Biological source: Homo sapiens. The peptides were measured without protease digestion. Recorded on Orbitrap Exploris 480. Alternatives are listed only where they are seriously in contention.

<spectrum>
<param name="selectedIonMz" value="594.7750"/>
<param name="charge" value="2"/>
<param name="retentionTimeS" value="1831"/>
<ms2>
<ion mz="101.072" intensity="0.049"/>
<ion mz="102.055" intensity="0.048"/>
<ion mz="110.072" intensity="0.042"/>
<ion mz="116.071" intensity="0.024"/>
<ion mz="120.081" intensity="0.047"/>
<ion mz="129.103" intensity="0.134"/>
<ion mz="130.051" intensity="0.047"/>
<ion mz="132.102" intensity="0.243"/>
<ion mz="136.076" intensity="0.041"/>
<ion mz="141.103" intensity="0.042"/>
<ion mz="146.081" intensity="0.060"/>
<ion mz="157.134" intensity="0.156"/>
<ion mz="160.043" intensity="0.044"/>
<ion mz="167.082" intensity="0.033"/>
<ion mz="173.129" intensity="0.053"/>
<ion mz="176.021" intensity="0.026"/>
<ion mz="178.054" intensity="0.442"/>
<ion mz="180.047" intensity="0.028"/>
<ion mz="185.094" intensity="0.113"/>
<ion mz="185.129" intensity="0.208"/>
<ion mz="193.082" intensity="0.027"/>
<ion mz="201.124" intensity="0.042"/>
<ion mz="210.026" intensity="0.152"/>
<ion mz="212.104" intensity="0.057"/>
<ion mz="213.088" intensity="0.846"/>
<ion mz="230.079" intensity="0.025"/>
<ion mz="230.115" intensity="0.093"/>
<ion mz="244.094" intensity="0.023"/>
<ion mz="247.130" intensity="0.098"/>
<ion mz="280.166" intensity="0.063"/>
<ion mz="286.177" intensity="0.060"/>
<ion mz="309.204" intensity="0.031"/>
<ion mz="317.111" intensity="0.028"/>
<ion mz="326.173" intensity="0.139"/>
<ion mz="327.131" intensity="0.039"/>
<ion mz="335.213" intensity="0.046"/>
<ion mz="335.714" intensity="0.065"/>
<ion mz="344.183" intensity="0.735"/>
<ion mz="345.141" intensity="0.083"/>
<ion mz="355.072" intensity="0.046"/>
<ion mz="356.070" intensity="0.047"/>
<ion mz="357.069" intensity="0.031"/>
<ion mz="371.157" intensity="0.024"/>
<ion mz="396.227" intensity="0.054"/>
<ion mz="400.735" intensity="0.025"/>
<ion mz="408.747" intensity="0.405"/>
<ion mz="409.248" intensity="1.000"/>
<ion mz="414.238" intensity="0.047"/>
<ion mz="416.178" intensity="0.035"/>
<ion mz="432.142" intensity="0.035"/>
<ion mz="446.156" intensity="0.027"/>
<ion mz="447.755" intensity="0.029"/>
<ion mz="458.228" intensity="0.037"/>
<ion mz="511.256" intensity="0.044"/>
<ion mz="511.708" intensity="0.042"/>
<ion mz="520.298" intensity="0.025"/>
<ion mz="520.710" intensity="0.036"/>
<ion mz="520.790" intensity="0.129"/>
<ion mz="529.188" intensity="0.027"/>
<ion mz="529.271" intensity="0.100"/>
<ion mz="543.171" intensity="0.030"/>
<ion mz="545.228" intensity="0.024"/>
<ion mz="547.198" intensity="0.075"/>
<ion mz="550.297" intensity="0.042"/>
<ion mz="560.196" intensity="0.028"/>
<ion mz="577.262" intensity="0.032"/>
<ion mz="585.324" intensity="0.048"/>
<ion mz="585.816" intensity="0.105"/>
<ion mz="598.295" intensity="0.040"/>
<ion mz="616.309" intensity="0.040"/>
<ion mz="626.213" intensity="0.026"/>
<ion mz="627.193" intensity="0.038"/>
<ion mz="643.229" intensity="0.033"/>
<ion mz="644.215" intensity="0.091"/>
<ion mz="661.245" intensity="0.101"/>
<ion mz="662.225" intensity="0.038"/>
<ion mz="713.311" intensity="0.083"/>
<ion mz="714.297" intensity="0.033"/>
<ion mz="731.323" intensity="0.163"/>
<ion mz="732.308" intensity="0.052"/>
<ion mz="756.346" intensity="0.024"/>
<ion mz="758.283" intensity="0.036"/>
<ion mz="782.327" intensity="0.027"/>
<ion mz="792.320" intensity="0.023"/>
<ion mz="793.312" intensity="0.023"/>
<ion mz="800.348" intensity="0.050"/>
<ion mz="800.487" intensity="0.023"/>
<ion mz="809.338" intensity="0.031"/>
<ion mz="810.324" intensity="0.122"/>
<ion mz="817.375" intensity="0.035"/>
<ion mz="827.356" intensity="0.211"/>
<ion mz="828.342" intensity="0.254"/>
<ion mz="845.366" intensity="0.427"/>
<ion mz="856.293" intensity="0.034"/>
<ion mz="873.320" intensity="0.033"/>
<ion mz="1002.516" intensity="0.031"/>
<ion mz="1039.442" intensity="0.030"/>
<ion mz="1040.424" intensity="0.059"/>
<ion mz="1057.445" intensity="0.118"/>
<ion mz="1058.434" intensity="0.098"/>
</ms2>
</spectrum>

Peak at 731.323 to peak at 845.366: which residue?
Delta = 114.043; match: asparagine (N) (residue mass 114.043).

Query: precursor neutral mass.
1187.535 Da, i.e. (m/z − 1.00728) × 2.

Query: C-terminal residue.
It is leucine or isoleucine (L/I).

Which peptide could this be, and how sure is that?
1. LATQDSDNPDL (confidence 0.99)

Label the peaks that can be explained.
132.102 -> y1, 247.130 -> y2, 344.183 -> y3, 458.228 -> y4, 185.129 -> b2, 286.177 -> b3, 414.238 -> b4, 731.323 -> b7, 845.366 -> b8, 1057.445 -> b10, 326.173 -> y3-H2O, 758.283 -> y7-NH3, 1058.434 -> y10-NH3, 396.227 -> b4-H2O, 511.256 -> b5-H2O, 713.311 -> b7-H2O, 714.297 -> b7-NH3, 827.356 -> b8-H2O, 828.342 -> b8-NH3, 1039.442 -> b10-H2O, 1040.424 -> b10-NH3, 157.134 -> a2, 817.375 -> a8, 317.111 -> int. SDN, 327.131 -> int. DNP, 345.141 -> int. TQD, 416.178 -> int. ATQD, 446.156 -> int. QDSD, 101.072 -> imm Q

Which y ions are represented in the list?
y1, y2, y3 and y4.